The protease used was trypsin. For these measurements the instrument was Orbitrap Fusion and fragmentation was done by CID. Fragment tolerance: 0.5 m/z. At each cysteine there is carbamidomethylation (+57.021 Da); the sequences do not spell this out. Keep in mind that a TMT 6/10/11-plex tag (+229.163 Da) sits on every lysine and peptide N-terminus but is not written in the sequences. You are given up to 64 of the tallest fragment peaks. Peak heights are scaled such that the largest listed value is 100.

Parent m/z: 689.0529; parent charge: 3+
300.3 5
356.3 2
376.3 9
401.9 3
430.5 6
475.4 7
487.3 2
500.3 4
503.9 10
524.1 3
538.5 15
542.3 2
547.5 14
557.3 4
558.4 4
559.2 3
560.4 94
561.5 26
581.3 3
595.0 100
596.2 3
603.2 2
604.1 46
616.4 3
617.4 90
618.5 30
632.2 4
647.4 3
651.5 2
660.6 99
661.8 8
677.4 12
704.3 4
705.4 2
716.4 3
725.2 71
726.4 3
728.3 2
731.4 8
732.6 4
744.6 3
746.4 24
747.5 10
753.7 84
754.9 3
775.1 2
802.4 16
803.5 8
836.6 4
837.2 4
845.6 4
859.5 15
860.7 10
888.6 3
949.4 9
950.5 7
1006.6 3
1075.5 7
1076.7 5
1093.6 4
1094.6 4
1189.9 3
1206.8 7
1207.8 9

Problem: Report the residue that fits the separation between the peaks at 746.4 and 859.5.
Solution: A difference of 113.1 is observed; it matches leucine or isoleucine (L/I), residue mass 113.1.

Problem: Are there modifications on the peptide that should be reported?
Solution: The answer is no.

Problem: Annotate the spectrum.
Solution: 376.3 [y1] | 560.4 [y3] | 617.4 [y4] | 746.4 [y5] | 859.5 [y6] | 487.3 [b3] | 731.4 [b5] | 802.4 [b6] | 949.4 [b7] | 1006.6 [b8] | 503.9 [b8^2] | 1093.6 [b9] | 547.5 [b9^2] | 1206.8 [b10] | 604.1 [b10^2] | 660.6 [b11^2] | 725.2 [b12^2] | 753.7 [b13^2] | 845.6 [b15^2] | 542.3 [y3-H2O] | 1075.5 [b9-H2O] | 538.5 [b9-H2O^2] | 595.0 [b10-H2O^2] | 561.5 [y3 M+1] | 618.5 [y4 M+1] | 732.6 [b5 M+1] | 747.5 [y5 M+1] | 803.5 [b6 M+1] | 860.7 [y6 M+1] | 1076.7 [b9-H2O M+1] | 1094.6 [b9 M+1]

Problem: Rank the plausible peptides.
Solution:
1. DAAMLAFGSILEGPSK: very high

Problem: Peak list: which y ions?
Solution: y1, y3, y4, y5 and y6.

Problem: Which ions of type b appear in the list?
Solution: b3, b5, b6, b7, b8, b9, b10, b11, b12, b13 and b15.

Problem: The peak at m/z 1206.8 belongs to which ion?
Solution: The annotation at m/z 1206.8 is b10, which stands for the first 10 residues (DAAMLAFGSI), charge 1+.